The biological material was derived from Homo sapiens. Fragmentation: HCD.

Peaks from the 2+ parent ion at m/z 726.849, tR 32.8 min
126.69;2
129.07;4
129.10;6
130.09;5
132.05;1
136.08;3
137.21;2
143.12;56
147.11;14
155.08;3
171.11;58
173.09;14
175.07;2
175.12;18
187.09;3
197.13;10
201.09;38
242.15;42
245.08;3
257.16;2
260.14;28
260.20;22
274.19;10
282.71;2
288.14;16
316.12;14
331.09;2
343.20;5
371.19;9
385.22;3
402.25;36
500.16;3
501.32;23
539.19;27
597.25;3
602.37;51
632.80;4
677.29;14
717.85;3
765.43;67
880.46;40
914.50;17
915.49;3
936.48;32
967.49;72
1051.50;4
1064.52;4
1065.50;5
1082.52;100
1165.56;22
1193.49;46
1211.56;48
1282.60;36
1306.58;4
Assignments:
mz,ion
175.12,y1 +R
274.19,y2 +V
402.25,y3 +Q
501.32,y4 +V
602.37,y5 +T
765.43,y6 +Y
880.46,y7 +D
967.49,y8 +S
1082.52,y9 +D
1211.56,y10 +E
1282.60,y11 +A
171.11,b2 +GL
242.15,b3 +A
371.19,b4 +E
257.16,y2-NH3
385.22,y3-NH3
632.80,y11-H2O++
143.12,a2
343.20,a4
717.85,prec-H2O++
173.09,internal AE-CO
201.09,internal AE
245.08,internal ED
316.12,internal AED
136.08,imm Y
Rank 1: GLAEDSDYTVQVR - probable, 90%
Modified residues: none | Formula: C61H97N17O24 | Intensity explained: 71% | From protein: Fibronectin type III domain-containing protein 4 (FNDC4, Q9H6D8) | Observed mass: 1451.683 Da